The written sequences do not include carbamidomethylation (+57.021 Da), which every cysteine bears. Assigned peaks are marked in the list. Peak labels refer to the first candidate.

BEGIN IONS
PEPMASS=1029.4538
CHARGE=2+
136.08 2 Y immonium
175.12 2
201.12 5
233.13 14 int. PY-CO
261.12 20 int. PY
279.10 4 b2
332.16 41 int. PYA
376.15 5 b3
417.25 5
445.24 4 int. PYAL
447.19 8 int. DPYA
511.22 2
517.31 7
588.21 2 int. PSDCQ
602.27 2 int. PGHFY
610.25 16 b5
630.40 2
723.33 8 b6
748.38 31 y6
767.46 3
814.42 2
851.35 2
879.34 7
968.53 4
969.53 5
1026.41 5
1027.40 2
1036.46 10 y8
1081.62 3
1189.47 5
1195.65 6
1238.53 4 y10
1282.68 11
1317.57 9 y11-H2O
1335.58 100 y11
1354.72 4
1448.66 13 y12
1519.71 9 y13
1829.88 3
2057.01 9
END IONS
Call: YDPYALPSDCQPGHFYK
Confidence: 99%
Competing matches: -
Elemental formula: C95H128N22O28S
Theoretical neutral mass: 2056.8989 Da
Share of listed intensity explained: 76%
Bond coverage: 8 of 16
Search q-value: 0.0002
Source protein: Sortilin-related receptor (LOC113495973, A0A7E5VR08)
Residues: 885-901
Neutral mass: 2056.893 Da
Order not shown by the fragments: Y1-D2, S8-D9, C10-Q11, P12-K17

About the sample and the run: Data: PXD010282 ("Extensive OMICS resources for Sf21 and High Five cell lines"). Species in the dataset: Spodoptera frugiperda and Trichoplusia ni. The sample: strain: High Five; material: cells; extract: tryptic peptides, high pH reversed-phase prefractionated; method: MaxQuant Andromeda peak list, HCD FTMS. The protease here was trypsin. The peak lists were processed by MaxQuant, which moves fragments of known charge to their 1+ m/z.